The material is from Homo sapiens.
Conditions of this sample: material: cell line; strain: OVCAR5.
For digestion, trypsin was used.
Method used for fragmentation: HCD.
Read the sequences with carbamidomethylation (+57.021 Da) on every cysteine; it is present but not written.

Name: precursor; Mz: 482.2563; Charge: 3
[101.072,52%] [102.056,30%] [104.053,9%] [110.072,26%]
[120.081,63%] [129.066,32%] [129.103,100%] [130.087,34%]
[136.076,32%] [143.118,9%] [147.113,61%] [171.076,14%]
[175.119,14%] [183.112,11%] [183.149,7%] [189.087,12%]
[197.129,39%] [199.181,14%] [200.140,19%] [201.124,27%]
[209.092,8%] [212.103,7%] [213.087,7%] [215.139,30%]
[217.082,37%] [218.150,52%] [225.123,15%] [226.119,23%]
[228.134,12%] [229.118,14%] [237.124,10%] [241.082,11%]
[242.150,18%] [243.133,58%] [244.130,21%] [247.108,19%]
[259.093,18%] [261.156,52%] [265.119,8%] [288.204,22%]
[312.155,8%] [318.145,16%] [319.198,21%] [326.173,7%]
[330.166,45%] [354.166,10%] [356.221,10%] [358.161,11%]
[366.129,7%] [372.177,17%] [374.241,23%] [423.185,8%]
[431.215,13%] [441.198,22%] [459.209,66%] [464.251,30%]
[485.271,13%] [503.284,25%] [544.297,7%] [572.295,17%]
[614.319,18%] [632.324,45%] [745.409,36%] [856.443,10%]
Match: TDLEIQIEELNK
Confidence: firm, 99%
Formula: C62H105N15O24
Share of listed intensity explained: 52%
Bonds covered: 10 of 11
Source protein: Keratin, type I cytoskeletal 20 (KRT20, P35900)
Location: 188-199
Neutral mass: 1443.747 Da
Order not fixed by the main ion series: T1-D2
Explained peaks:
[101.072,52%][imm(Q)] [102.056,30%][imm(E)] [104.053,9%][unknown] [110.072,26%][unknown]
[120.081,63%][unknown] [129.066,32%][unknown] [129.103,100%][y1-H2O] [130.087,34%][y1-NH3]
[136.076,32%][unknown] [143.118,9%][unknown] [147.113,61%][y1] [171.076,14%][unknown]
[175.119,14%][unknown] [183.112,11%][unknown] [183.149,7%][unknown] [189.087,12%][a2]
[197.129,39%][unknown] [199.181,14%][unknown] [200.140,19%][unknown] [201.124,27%][unknown]
[209.092,8%][unknown] [212.103,7%][unknown] [213.087,7%][unknown] [215.139,30%][unknown]
[217.082,37%][b2] [218.150,52%][unknown] [225.123,15%][unknown] [226.119,23%][unknown]
[228.134,12%][unknown] [229.118,14%][unknown] [237.124,10%][unknown] [241.082,11%][unknown]
[242.150,18%][unknown] [243.133,58%][unknown] [244.130,21%][y2-NH3] [247.108,19%][unknown]
[259.093,18%][unknown] [261.156,52%][y2] [265.119,8%][unknown] [288.204,22%][unknown]
[312.155,8%][b3-H2O] [318.145,16%][unknown] [319.198,21%][unknown] [326.173,7%][unknown]
[330.166,45%][b3] [354.166,10%][internal IEE-H2O] [356.221,10%][internal LEI] [358.161,11%][internal DLE]
[366.129,7%][unknown] [372.177,17%][internal IEE] [374.241,23%][y3] [423.185,8%][unknown]
[431.215,13%][a4] [441.198,22%][b4-H2O] [459.209,66%][b4] [464.251,30%][unknown]
[485.271,13%][y4-H2O] [503.284,25%][y4] [544.297,7%][a5] [572.295,17%][b5]
[614.319,18%][y5-H2O] [632.324,45%][y5] [745.409,36%][y6] [856.443,10%][y7-NH3]